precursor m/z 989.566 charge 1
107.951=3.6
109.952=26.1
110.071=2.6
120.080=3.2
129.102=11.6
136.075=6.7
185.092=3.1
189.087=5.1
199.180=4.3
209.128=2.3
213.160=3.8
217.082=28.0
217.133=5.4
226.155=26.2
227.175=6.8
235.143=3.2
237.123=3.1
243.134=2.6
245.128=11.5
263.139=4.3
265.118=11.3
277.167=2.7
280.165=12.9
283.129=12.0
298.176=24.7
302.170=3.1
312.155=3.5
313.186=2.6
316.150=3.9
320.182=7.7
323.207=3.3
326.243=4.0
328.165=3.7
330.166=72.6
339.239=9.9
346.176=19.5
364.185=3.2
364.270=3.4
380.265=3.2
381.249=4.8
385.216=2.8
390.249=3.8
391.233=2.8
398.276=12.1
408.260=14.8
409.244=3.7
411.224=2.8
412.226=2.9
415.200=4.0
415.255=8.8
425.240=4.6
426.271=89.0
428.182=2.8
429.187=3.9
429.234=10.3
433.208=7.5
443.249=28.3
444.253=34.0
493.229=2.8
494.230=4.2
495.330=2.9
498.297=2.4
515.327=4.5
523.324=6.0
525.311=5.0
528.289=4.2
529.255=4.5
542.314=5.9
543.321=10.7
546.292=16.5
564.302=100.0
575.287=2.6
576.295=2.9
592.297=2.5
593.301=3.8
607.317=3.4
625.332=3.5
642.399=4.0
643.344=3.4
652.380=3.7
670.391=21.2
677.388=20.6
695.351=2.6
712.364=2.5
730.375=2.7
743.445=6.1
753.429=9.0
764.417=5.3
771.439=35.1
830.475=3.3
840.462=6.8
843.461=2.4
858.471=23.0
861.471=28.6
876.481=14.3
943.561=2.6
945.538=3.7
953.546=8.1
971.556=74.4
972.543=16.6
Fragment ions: [(320.182, "y3"), (564.302, "y5"), (677.388, "y6"), (764.417, "y7"), (861.471, "y8"), (226.155, "b2"), (313.186, "b3"), (426.271, "b4"), (523.324, "b5"), (670.391, "b6"), (771.439, "b7"), (858.471, "b8"), (302.170, "y3-H2O"), (546.292, "y5-H2O"), (843.461, "y8-H2O"), (408.260, "b4-H2O"), (409.244, "b4-NH3"), (652.380, "b6-H2O"), (753.429, "b7-H2O"), (840.462, "b8-H2O"), (398.276, "a4"), (495.330, "a5"), (642.399, "a6"), (743.445, "a7"), (830.475, "a8"), (971.556, "p-H2O"), (972.543, "p-NH3"), (185.092, "PS internal"), (189.087, "TS internal"), (217.133, "PF-CO internal"), (245.128, "PF internal"), (280.165, "PSL-H2O internal"), (298.176, "PSL internal"), (328.165, "PFT-H2O internal"), (346.176, "PFT internal"), (433.208, "PFTS internal"), (643.344, "PSLPFT internal"), (120.080, "imm(F)")]
Suggested sequence: KPSLPFTSL (prob. 0.99)
Intensity explained: 58%
Protein: Cytokine receptor common subunit gamma (IL2RG, P31785)
Position in protein: 3-11
Residues the ladder does not order: none

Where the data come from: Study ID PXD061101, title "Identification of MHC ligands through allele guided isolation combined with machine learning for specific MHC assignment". The material is from Homo sapiens. Conditions of this sample: strain: LP-1; material: cell line MHC class I immunopeptides; extract: 35% acetonitrile C18 elution. Keep in mind that nobody digested this sample with a protease before measuring it. Data were collected with HCD fragmentation on Q Exactive.